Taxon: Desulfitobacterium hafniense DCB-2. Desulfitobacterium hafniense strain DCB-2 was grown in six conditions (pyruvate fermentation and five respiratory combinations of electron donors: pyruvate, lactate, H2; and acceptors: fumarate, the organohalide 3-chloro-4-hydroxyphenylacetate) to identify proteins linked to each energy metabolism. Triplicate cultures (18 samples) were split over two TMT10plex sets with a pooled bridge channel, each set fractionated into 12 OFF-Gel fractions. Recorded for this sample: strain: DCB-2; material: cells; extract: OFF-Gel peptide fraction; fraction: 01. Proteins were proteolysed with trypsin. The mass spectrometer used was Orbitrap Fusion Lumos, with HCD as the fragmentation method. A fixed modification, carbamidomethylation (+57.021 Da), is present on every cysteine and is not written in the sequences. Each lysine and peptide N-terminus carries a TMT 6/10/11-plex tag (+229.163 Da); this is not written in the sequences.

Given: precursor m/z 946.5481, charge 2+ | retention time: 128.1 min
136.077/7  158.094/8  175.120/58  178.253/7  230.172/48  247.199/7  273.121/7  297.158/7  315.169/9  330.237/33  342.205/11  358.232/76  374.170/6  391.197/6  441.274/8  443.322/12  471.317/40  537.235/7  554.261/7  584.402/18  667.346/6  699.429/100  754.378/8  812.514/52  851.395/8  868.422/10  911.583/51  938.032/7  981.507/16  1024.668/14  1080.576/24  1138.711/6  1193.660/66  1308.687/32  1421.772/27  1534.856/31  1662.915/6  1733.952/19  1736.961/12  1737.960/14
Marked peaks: {"699.429": "b4", "358.232": "b1", "1193.660": "y10", "175.120": "y1", "812.514": "b5", "911.583": "b6", "230.172": "cleaved tag", "471.317": "b2", "330.237": "a1", "1308.687": "y11", "1534.856": "y13", "1421.772": "y12", "1080.576": "y9", "584.402": "b3", "981.507": "y8", "1024.668": "b7", "443.322": "a2", "342.205": "internal LLD", "868.422": "y7", "315.169": "internal INS", "754.378": "y6", "158.094": "y1-NH3", "441.274": "internal LDIV", "851.395": "y7-NH3", "537.235": "y4-NH3", "136.077": "imm Y", "273.121": "y2-NH3", "554.261": "y4", "938.032": "p-NH3++", "297.158": "internal INS-H2O", "374.170": "y3-NH3", "667.346": "y5", "1138.711": "b8", "391.197": "y3"}
Proposed peptides:
#1 QLLDIVINSLYTDR (99%)
PTMs: only the fixed ones
Chemical formula: C82[13C]4H143N20[15N]O26
Theoretical neutral mass: 1891.0618 Da
Mass error: +10.5 ppm
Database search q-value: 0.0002
Neutral mass: 1891.082 Da
Order not fixed by the main ion series: T12-D13